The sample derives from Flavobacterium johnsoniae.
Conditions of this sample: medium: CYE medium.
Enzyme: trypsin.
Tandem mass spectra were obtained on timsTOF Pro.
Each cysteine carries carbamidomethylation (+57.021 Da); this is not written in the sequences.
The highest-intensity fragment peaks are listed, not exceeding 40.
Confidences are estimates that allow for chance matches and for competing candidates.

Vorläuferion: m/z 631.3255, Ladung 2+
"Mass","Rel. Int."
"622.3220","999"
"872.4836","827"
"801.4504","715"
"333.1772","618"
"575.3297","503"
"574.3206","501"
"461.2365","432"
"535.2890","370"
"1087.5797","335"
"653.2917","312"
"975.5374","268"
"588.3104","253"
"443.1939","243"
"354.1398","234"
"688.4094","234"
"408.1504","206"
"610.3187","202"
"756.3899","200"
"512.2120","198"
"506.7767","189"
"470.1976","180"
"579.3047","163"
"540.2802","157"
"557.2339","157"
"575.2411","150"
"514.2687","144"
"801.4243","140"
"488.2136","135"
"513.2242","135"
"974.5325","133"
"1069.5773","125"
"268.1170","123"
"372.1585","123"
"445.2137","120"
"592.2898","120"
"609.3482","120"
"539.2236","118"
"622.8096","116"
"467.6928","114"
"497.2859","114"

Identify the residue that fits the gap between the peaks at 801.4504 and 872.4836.
Gap: 71.0332 | Match: alanine (A) | Residue mass: 71.0371

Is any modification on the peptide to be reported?
No modification to report.

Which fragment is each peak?
y3+	333.1772
y4+	461.2365
y5+	574.3206
y7+	801.4504
y8+	872.4836
y11+	1087.5797
b7+	575.2411
b9+	801.4243
y10-H2O++	506.7767
y11-H2O+	1069.5773
y11-H2O++	535.2890
b5-H2O+	372.1585
b6-H2O+	443.1939
b7-H2O+	557.2339
parent-H2O++	622.3220
parent-NH3++	622.8096

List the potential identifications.
SSGGTANLLQDAK
Match confidence: firm, 99%

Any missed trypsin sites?
It has none.

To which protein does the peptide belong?
DUF4270 domain-containing protein (SAMN05444388_10815, A0A1M5R535), residues 312 to 324.